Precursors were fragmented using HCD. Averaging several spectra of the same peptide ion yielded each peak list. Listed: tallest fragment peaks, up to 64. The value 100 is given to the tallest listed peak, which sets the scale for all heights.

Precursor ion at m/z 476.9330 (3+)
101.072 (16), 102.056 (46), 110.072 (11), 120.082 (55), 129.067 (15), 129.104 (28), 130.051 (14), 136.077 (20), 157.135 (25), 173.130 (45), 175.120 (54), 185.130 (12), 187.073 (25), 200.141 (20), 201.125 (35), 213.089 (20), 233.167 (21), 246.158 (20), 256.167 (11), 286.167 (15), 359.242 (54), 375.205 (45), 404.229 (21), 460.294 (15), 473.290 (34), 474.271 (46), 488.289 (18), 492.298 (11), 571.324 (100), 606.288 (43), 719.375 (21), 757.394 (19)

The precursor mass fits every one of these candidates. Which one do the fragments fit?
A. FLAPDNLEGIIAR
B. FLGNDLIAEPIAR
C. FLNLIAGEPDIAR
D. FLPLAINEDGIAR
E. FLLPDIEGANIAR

C, FLNLIAGEPDIAR. b and y ions with a match: 3 for A, 3 for B, 9 for C, 3 for D and 4 for E.

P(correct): 99%
Fragment matches:
175.120 → y1
246.158 → y2
359.242 → y3
474.271 → y4
571.324 → y5
286.167 → y5 2+
757.394 → y7
375.205 → b3
488.289 → b4
233.167 → a2
460.294 → a4
101.072 → int. AG-CO
129.067 → int. AG
157.135 → int. IA-CO
185.130 → int. IA
187.073 → int. GE
213.089 → int. PD
102.056 → immonium E
120.082 → immonium F